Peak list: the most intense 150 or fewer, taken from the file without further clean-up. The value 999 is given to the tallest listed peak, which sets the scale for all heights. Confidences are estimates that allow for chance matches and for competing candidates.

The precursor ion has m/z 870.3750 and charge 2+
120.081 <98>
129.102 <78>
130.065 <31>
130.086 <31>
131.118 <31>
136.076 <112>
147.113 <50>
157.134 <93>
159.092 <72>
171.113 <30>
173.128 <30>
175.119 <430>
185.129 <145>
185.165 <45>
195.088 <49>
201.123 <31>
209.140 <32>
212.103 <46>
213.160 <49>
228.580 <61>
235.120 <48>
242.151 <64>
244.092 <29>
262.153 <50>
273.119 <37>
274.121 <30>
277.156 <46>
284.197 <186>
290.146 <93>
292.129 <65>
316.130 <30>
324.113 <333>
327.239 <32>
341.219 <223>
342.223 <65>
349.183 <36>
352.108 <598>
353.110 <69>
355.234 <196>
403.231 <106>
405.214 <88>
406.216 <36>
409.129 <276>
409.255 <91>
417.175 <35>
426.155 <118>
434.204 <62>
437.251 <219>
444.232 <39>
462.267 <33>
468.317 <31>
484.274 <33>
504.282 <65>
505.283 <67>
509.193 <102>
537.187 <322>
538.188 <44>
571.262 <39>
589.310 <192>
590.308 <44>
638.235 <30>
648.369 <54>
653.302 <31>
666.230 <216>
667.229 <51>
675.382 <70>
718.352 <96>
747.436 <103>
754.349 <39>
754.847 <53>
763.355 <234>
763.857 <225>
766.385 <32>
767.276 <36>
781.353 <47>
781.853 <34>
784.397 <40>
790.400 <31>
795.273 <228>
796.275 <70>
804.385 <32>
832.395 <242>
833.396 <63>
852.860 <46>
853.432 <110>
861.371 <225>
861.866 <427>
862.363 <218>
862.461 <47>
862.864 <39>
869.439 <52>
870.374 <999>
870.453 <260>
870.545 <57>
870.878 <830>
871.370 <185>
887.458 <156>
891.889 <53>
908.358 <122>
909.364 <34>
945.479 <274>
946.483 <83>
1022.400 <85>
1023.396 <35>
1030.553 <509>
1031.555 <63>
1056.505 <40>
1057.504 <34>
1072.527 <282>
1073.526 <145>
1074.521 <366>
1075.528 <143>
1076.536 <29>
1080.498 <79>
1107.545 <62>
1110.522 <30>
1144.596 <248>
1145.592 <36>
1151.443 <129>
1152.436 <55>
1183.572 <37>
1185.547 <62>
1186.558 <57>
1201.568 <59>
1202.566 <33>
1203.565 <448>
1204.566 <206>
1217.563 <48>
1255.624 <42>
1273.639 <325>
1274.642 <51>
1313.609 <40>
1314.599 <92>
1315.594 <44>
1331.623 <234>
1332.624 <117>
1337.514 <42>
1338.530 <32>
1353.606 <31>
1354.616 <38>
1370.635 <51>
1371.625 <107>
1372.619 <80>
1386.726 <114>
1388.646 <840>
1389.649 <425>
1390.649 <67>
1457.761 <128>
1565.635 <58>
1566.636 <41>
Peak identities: y1 +R at 175.119 | y2 +D at 290.146 | y3 +L at 403.231 | y4 +W at 589.310 | y5 +E at 718.352 | y6 +N at 832.395 | y7 +L at 945.479 | y8 +E at 1074.521 | y9 +E at 1203.565 | y10 +Q at 1331.623 | y11 +G at 1388.646 | y12²⁺ +H at 763.355 | b3 +C(pyrocam)AH at 352.108 | b4 +G at 409.129 | b5 +Q at 537.187 | b6 +E at 666.230 | b7 +E at 795.273 | b8 +L at 908.358 | b9 +N at 1022.400 | b10 +E at 1151.443 | b11 +W at 1337.514 | b13 +LD at 1565.635 | y2-NH3 at 273.119 | y8-H2O at 1056.505 | y9-H2O at 1185.547 | y10-H2O at 1313.609 | y10-NH3 at 1314.599 | y11-H2O at 1370.635 | y11-NH3 at 1371.625 | y12-H2O²⁺ at 754.349 | y12-NH3²⁺ at 754.847 | a3 at 324.113 | a5 at 509.193 | a6 at 638.235 | a7 at 767.276 | precursor-H2O²⁺ at 861.371 | precursor-NH3²⁺ at 861.866 | precursor²⁺ at 870.374 | internal HG at 195.088 | internal NE at 244.092 | internal EW at 316.130 | imm W at 159.092 | b3 13C at 353.110 | b5 13C at 538.188 | y4 13C at 590.308 | b6 13C at 667.229 | y12²⁺ 13C at 763.857 | b7 13C at 796.275 | y6 13C at 833.396 | precursor-NH3²⁺ 13C at 862.363 | precursor-NH3²⁺ 13C2 at 862.864 | precursor²⁺ 13C at 870.878 | b8 13C at 909.364 | y7 13C at 946.483 | b9 13C at 1023.396 | y8-H2O 13C at 1057.504 | y8 13C at 1075.528 | y8 13C2 at 1076.536 | y9-H2O 13C at 1186.558 | y9 13C at 1204.566 | y10-NH3 13C at 1315.594 | y10 13C at 1332.624 | y11-NH3 13C at 1372.619 | y11 13C at 1389.649 | y11 13C2 at 1390.649 | b13 13C at 1566.636
Top hit: C(pyrocam)AHGQEELNEWLDR 75%
Measured neutral mass: 1738.735 Da

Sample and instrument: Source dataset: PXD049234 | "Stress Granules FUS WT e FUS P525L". The material is from Homo sapiens. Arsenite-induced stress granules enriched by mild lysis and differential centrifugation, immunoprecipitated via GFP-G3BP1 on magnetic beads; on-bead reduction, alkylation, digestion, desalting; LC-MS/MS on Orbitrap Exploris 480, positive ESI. Recorded for this sample: material: stress granule immunoprecipitate; genotype: FUS P525L; treatment: anti-GFP pull-down (GFP-G3BP1); stress: sodium arsenite 0.5 mM. Proteins were subjected to digestion with trypsin. Setup: Orbitrap Exploris 480, HCD.